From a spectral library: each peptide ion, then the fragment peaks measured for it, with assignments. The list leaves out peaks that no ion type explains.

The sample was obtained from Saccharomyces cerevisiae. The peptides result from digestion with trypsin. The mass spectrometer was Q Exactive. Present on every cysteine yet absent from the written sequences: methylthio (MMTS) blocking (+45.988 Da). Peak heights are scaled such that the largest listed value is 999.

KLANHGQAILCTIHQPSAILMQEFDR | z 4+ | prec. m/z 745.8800
215.138 47 int(TI) | 227.175 37 int(IL) | 238.118 35 int(PSA-H2O) |
256.129 39 int(PSA) | 260.106 45 int(MQ) | 266.123 244 int(HQ) |
290.146 37 y2 | 311.176 40 b6^2 | 338.655 51 y5-H2O^2 |
366.692 51 b7-NH3^2 | 369.213 37 int(PSAI) | 375.204 135 b7^2 |
402.212 77 b8-NH3^2 | 410.723 306 b8^2 | 437.214 240 y3 |
467.267 219 b9^2 | 523.808 113 b10^2 | 548.245 34 y4-H2O |
564.319 65 b5 | 566.255 413 y4 | 648.829 42 b12^2 |
676.306 110 y5-H2O | 677.287 258 y5-NH3 | 694.314 685 y5 |
749.410 43 b7 | 773.898 146 b14^2 | 803.424 44 b8-NH3 |
820.438 164 b8 | 825.353 955 y6 | 829.419 83 b15-NH3^2 |
837.933 294 b15^2 | 915.516 93 b9-H2O | 921.450 86 b17-NH3^2 |
933.521 147 b9 | 938.437 544 y7 | 956.481 120 b18-H2O^2 |
965.494 246 b18^2 | 967.955 39 y16^2 | 1013.520 39 b19-NH3^2 |
1014.024 91 b19-NH3^2 iso1 | 1022.033 262 b19^2 | 1024.494 83 y17^2 |
1046.610 48 b10 | 1051.525 152 y8 | 1078.576 129 b20^2 |
1122.556 92 y9 | 1209.593 81 y10 | 1306.642 999 y11 |
1392.722 77 b13-NH3 | 1409.724 124 b13 | 1434.703 136 y12 |
1546.796 38 b14 | 1571.764 50 y13
Estimated probability: 99%